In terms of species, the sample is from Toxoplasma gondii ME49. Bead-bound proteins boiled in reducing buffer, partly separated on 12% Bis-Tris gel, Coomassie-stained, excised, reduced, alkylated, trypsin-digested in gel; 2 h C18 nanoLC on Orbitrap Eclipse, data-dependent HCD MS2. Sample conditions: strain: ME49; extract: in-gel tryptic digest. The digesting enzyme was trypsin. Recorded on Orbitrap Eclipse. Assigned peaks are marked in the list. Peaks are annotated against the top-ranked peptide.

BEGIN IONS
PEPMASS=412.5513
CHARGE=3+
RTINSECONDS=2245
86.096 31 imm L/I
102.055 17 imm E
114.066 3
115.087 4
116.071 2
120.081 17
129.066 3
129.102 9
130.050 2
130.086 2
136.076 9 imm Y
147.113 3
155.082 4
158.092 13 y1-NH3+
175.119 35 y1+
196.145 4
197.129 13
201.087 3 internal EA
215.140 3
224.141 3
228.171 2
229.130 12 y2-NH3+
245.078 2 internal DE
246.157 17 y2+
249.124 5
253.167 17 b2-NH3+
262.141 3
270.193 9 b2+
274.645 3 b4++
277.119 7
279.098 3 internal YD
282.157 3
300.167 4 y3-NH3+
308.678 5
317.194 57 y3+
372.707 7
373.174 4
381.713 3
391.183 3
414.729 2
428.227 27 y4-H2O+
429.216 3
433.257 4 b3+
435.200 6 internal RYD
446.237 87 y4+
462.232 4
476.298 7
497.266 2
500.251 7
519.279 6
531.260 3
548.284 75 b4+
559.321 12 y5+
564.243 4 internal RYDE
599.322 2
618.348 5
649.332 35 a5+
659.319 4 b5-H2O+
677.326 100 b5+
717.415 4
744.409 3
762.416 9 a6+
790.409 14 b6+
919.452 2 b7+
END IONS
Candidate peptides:
- LRYDELEAAR (99%)
Modifications: none | Monoisotopic mass: 1234.6306 Da | Precursor error: +1.2 ppm | Explained intensity: 79% | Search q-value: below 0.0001 | Taxon: Toxoplasma gondii | Precursor neutral mass: 1234.632 Da